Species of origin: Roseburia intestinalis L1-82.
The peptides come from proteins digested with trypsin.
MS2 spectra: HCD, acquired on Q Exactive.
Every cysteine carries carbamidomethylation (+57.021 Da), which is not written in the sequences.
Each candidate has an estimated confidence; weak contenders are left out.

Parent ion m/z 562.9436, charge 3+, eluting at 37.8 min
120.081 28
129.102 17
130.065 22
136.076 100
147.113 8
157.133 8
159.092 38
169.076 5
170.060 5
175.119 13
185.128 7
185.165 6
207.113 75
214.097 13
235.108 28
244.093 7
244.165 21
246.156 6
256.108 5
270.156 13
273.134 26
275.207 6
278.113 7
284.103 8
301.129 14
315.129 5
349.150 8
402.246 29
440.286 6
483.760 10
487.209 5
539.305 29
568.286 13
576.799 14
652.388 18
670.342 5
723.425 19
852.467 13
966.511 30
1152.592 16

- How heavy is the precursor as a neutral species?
  The expression (m/z − 1.00728) × 3 evaluates to 1685.809 Da.

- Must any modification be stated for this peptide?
  Negative.

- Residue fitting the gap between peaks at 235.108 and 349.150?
  The separation is 114.042, consistent with asparagine (N) at residue mass 114.043.

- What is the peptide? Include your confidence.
  AYNWWNEALHGVAR
Chance of being right: 99%

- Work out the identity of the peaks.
  136.076 is Imm-Y; 157.133 is internal-AL-CO; 159.092 is Imm-W; 175.119 is y1; 185.128 is internal-AL; 207.113 is a2; 235.108 is b2; 244.093 is internal-NE; 246.156 is y2; 270.156 is y5²⁺; 273.134 is internal-NW-CO; 278.113 is internal-YN; 301.129 is internal-NW; 315.129 is internal-NEA; 349.150 is b3; 402.246 is y4; 483.760 is y9²⁺; 487.209 is internal-NWW; 539.305 is y5; 568.286 is y10-NH3²⁺; 576.799 is y10²⁺; 652.388 is y6; 723.425 is y7; 852.467 is y8; 966.511 is y9; 1152.592 is y10

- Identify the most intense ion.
  The peak at m/z 136.076 is Imm-Y: the immonium ion of tyrosine.